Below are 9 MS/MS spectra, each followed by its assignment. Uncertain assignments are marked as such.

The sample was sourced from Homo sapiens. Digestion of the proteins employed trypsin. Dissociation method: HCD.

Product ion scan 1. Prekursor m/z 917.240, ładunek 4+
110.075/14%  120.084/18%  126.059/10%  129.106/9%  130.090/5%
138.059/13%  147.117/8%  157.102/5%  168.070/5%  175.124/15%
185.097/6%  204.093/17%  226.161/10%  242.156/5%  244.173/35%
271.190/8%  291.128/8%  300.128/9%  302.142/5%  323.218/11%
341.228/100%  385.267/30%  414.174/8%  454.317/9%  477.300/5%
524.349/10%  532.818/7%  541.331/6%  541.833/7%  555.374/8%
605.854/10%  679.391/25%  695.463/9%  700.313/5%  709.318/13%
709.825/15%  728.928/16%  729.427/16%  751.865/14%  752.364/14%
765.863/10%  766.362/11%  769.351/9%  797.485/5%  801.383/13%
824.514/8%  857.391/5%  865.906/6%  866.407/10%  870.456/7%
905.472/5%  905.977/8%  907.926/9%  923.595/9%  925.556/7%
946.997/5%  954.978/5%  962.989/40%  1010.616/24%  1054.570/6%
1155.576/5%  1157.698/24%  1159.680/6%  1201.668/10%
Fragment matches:
y21-NH3^2	1155.576
Peptide call: (ac)-FLTQRLGPGLVDAAQARPSDNC(cam)VFSVELQLPPK
Certainty: 55%

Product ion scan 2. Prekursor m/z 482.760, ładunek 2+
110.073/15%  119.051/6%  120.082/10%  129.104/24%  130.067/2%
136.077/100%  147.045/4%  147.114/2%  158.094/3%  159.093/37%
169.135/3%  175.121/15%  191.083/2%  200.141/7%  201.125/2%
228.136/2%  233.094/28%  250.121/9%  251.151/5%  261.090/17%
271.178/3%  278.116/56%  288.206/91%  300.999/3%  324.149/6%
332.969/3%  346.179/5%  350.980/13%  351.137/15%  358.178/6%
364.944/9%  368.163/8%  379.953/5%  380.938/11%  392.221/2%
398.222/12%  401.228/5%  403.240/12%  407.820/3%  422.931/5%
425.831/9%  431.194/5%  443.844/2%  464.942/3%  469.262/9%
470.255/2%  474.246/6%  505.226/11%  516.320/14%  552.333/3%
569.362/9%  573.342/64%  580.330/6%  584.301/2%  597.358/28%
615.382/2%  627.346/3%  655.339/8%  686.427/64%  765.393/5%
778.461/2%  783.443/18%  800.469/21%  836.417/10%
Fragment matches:
y1 +R	175.121
y2 +L	288.206
y4 +LD	516.320
y5 +G	573.342
y6 +L	686.427
y7 +N	800.469
b2 +YN	278.116
y1-NH3	158.094
y2-NH3	271.178
y7-NH3	783.443
y7-NH3^2	392.221
b2-NH3	261.090
b4-NH3	431.194
a2	250.121
internal NL-CO	200.141
internal NL	228.136
imm(Y)	136.077
Peptide call: YNLGLDLR at M+1
Certainty: 90%

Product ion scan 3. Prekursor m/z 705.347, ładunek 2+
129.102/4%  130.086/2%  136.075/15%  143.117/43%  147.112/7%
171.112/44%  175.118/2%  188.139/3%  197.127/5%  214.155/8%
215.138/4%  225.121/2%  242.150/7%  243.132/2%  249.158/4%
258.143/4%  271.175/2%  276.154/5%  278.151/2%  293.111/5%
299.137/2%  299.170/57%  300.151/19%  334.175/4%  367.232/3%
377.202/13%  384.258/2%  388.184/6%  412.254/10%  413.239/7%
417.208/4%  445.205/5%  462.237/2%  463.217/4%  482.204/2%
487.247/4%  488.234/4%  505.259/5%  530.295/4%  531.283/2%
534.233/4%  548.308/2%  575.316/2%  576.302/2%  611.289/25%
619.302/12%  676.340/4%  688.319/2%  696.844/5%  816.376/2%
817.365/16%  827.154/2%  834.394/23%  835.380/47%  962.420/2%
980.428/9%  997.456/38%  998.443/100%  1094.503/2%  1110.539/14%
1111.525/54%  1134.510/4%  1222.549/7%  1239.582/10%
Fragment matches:
y1 +K	147.112
y2 +E	276.154
y3 +T	377.202
y4 +Q	505.259
y5 +N	619.302
y7 +Q(deam)S	835.380
y8 +Y	998.443
y9 +L	1111.525
y10 +Q	1239.582
b2 +GL	171.112
b3 +Q	299.170
b4 +L	412.254
b5 +Y	575.316
y1-H2O	129.102
y1-NH3	130.086
y2-H2O	258.143
y4-H2O	487.247
y4-NH3	488.234
y6-H2O	688.319
y7-H2O	817.365
y8-H2O	980.428
y9-NH3	1094.503
y10-NH3	1222.549
y10-H2O^2	611.289
a2	143.117
a3	271.175
a4	384.258
internal LQ-CO	214.155
internal LQ	242.150
internal YQ(deam)	293.111
imm(Y)	136.075
Peptide call: GLQLYQ(deam)SNQTEK
Certainty: 70%
Runners-up: GLQ(deam)LYQSNQTEK - 25%
The fragments leave the site open.

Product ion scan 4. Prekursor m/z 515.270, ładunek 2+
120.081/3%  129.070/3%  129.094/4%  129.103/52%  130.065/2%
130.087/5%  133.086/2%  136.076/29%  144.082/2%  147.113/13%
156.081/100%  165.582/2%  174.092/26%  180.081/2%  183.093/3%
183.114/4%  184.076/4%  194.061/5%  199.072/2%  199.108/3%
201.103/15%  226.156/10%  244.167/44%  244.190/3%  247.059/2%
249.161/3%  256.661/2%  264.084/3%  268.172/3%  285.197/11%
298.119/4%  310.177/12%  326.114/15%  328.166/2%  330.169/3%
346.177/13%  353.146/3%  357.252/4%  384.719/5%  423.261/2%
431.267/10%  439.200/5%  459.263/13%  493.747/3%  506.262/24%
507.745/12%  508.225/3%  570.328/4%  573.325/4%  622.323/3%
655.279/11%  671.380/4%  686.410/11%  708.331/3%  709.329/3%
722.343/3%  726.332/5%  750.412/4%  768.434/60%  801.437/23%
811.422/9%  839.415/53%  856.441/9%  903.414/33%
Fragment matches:
y1 +K	147.113
y2 +P	244.167
y3 +L	357.252
y5 +SE	573.325
y6 +L	686.410
y7 +D	801.437
y1-H2O	129.103
y1-NH3	130.087
y2-H2O	226.156
b2-H2O	326.114
b3-H2O	439.200
b5-H2O	655.279
a1	201.103
precursor-H2O^2	506.262
internal LSE	330.169
Peptide call: (ac)-WDLSELPK
Certainty: 99%

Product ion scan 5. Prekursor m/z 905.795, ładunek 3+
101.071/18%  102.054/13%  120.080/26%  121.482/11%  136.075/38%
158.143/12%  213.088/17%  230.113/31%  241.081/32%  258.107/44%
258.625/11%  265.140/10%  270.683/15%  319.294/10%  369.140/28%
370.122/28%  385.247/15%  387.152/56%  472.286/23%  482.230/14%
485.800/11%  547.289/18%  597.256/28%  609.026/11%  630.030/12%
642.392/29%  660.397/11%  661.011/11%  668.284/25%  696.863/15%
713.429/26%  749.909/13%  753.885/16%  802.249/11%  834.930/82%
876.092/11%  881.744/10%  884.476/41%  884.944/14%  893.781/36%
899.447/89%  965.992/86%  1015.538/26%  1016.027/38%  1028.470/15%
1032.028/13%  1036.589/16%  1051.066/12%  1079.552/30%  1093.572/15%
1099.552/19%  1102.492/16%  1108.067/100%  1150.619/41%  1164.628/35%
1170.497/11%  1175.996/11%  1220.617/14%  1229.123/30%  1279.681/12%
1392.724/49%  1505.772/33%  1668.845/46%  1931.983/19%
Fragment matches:
y4	472.286
y6 +GI	642.392
y7 +A	713.429
y9 +HW	1036.589
y10 +G	1093.572
y10^2	547.289
y11 +G	1150.619
y13 +NQ	1392.724
y13^2	696.863
y14 +L	1505.772
y15 +Y	1668.845
y15^2	834.930
y16^2 +V	884.476
y17^2 +Y	965.992
y18^2 +V	1015.538
y19^2 +A	1051.066
y20^2 +G	1079.552
y21^2 +G	1108.067
y22^2 +L	1164.628
y23^2 +E	1229.123
b2 +QE	258.107
b3 +E	387.152
y21-NH3^2	1099.552
y23-NH3^2	1220.617
b2-NH3	241.081
b3-H2O	369.140
b3-NH3	370.122
b4-H2O	482.230
b6-NH3	597.256
b7-NH3	668.284
b19-NH3^2	1028.470
a1	101.071
a2	230.113
precursor-H2O^3	899.447
imm(E)	102.054
imm(Y)	136.075
Peptide call: QEELGGAVYVYLNQGGHWAGISPLR at M+1
Certainty: 90%

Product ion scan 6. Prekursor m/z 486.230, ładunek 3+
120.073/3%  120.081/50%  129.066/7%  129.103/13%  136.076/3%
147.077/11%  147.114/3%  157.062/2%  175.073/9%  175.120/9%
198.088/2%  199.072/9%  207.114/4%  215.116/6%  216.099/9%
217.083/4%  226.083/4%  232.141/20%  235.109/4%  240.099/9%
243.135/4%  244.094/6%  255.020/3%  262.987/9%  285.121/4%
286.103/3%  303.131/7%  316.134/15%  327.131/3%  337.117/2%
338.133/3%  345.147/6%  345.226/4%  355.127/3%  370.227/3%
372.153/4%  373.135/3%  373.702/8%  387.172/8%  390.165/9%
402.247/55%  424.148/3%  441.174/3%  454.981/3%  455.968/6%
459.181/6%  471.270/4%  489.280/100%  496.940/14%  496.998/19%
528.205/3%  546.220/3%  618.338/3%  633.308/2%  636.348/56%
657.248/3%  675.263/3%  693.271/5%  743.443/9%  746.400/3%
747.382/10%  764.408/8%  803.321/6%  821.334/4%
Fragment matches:
y1 +R	175.120
y2 +G	232.141
y3 +I	345.226
y4 +G	402.247
y5 +S	489.280
y6 +F	636.348
y7 +Q	764.408
b2 +SS	175.073
b3 +Q	303.131
b4 +S	390.165
b7 +SSQ(deam)	693.271
b8 +Q	821.334
y2-NH3	215.116
y5-H2O	471.270
y6-H2O	618.338
y7-H2O	746.400
y7-NH3	747.382
y7-H2O^2	373.702
b2-H2O	157.062
b3-H2O	285.121
b3-NH3	286.103
b4-H2O	372.153
b4-NH3	373.135
b5-H2O	459.181
b6-H2O	546.220
b7-H2O	675.263
b8-H2O	803.321
a2	147.077
internal SQ-H2O	198.088
internal SQ(deam)-H2O	199.072
internal FS-CO	207.114
internal SQ	216.099
internal SQ(deam)	217.083
internal FS	235.109
imm(F)	120.081
Peptide call: SSQSSSQ(deam)QFSGIGR
Certainty: 99%

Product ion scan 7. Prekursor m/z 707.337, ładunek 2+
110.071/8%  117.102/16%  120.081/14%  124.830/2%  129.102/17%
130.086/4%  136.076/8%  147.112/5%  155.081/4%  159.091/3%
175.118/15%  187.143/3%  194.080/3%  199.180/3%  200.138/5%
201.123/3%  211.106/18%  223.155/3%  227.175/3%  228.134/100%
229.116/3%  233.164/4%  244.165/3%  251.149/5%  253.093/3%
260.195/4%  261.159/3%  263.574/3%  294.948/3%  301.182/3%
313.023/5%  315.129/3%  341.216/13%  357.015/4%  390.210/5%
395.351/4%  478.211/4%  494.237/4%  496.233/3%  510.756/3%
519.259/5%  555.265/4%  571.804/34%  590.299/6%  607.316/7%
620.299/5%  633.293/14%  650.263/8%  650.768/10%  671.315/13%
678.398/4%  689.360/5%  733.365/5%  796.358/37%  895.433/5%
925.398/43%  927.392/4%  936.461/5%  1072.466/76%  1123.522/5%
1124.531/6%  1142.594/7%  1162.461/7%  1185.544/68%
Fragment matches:
y1 +R	175.118
y3 +NT	390.210
y5 +NE	633.293
y6 +Y	796.358
y7 +E	925.398
y8 +F	1072.466
y9 +I	1185.544
b2 +VQ	228.134
b3 +I	341.216
b2-NH3	211.106
a2	200.138
internal IF-CO	233.164
internal IF	261.159
imm(F)	120.081
imm(Y)	136.076
Peptide call: VQIFEYNENTR at M+1
Certainty: 90%

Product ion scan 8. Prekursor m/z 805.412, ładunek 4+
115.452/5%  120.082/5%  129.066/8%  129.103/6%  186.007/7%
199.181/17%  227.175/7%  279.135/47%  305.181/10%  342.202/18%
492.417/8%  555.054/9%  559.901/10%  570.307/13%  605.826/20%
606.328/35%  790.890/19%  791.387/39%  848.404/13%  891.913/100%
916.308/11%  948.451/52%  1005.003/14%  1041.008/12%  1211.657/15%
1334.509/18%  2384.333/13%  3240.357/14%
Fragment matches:
y3 +ASK	305.181
y7	791.387
y14^2	790.890
y15^2 +D	848.404
y16^2 +S	891.913
y17^2 +L	948.451
y18^2 +L	1005.003
b2 +IL	227.175
b3 +D	342.202
y1-H2O	129.103
a2	199.181
Peptide call: ILDINSQVQQALLSDTSNPAYREDIEASK
Certainty: 90%

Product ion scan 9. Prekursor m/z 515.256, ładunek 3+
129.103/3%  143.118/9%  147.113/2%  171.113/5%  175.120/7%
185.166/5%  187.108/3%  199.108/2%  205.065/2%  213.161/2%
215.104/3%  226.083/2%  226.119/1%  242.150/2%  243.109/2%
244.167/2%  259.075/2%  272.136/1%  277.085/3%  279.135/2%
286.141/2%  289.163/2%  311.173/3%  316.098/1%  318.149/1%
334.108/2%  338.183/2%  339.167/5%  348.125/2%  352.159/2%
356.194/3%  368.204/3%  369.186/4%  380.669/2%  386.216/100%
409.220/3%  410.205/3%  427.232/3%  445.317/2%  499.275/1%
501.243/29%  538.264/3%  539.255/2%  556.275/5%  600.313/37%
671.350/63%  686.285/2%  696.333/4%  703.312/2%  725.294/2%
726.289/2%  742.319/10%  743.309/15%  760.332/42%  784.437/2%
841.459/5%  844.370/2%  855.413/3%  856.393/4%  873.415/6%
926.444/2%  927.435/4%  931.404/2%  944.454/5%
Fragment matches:
y1 +R	175.120
y2 +N	289.163
y3 +P	386.216
y4 +D	501.243
y5 +V	600.313
y6 +A	671.350
y7 +L	784.437
y8 +G	841.459
b2 +QN	243.109
b3 +L	356.194
b4 +A	427.232
b5 +E	556.275
b6 +M(ox)	703.312
b7 +G	760.332
b8 +L	873.415
b9 +A	944.454
y2-NH3	272.136
y3-H2O	368.204
y3-NH3	369.186
b2-NH3	226.083
b3-H2O	338.183
b3-NH3	339.167
b4-H2O	409.220
b4-NH3	410.205
b5-H2O	538.264
b6-NH3	686.285
b7-CH4SO	696.333
b7-H2O	742.319
b7-NH3	743.309
b8-H2O	855.413
b8-NH3	856.393
b9-H2O	926.444
b9-NH3	927.435
internal GL-CO	143.118
internal GL	171.113
internal VD-CO	187.108
internal M(ox)G	205.065
internal VD	215.104
internal GLA	242.150
internal EM(ox)-H2O	259.075
internal EM(ox)	277.085
internal AVD	286.141
internal EM(ox)G-H2O	316.098
internal M(ox)GL	318.149
internal EM(ox)G	334.108
internal AEM(ox)	348.125
Peptide call: QNLAEM(ox)GLAVDPNR
Certainty: 99%